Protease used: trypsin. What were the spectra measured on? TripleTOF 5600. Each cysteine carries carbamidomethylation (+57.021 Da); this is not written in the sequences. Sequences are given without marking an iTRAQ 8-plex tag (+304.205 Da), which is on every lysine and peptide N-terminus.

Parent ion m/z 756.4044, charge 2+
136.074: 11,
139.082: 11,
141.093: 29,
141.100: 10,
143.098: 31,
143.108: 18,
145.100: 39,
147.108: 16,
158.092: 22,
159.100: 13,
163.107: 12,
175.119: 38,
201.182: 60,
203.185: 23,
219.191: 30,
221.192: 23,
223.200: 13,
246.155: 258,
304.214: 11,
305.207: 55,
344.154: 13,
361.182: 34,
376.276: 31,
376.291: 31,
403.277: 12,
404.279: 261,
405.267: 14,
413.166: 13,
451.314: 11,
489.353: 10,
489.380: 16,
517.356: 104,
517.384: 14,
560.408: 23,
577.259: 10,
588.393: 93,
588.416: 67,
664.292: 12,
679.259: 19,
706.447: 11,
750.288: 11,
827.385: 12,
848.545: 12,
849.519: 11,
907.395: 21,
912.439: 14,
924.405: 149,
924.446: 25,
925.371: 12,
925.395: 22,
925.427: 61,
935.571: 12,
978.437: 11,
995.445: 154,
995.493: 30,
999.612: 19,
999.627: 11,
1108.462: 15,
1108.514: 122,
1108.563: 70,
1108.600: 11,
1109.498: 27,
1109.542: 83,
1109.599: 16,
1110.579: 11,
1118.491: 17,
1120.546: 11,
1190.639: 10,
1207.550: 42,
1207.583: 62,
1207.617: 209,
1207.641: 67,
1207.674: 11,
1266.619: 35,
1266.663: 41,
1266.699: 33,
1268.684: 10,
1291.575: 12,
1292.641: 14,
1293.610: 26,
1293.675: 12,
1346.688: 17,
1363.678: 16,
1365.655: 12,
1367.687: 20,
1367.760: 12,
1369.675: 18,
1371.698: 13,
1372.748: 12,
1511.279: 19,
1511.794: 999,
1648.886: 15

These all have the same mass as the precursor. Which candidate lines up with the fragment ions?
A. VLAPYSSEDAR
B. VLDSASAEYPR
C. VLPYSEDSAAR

Selected: A, VLAPYSSEDAR. Totals of matched b and y ions: 12 for A, 5 for B and 8 for C.

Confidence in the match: confident
Interpreted peaks: Imm-Y = 136.074, y(1)-NH3 = 158.092, y(1) = 175.119, y(2) = 246.155, y(3)-NH3 = 344.154, y(3) = 361.182, a(1) = 376.291, b(1) = 404.279, b(2) = 517.356, a(3) = 560.408, y(5) = 577.259, b(3) = 588.393, y(6) = 664.292, int(PYSSED) = 679.259, y(8)-NH3 = 907.395, y(8) = 924.405, y(9) = 995.445, y(10) = 1108.514, b(9) = 1266.663, parent = 1511.794